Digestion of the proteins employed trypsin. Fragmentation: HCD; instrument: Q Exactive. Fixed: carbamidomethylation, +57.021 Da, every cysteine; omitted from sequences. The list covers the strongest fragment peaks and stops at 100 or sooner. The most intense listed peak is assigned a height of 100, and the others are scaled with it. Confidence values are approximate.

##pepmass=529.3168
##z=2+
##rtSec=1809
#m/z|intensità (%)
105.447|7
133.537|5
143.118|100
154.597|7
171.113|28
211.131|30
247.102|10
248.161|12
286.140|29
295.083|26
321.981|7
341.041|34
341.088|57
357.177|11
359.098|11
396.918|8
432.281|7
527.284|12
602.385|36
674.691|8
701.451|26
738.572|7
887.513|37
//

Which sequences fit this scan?
1. AVDAVVAAITK 0.99

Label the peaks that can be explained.
| m/z | ion |
|---|---|
| 248.161 | y2 +TK |
| 432.281 | y4 +AI |
| 602.385 | y6 +VA |
| 701.451 | y7 +V |
| 887.513 | y9 +DA |
| 171.113 | b2 +AV |
| 286.140 | b3 +D |
| 357.177 | b4 +A |
| 143.118 | a2 |

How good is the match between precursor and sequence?
The calculated m/z is 529.3162, so the error is +1.1 ppm.

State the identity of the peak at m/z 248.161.
The peak at m/z 248.161 comes from y2, that is, the last 2 residues (TK), charge 1+.

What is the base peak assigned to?
The annotation at m/z 143.118 is a2, which stands for the first 2 residues (AV), charge 1+, minus CO.

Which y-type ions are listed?
y2, y4, y6, y7 and y9.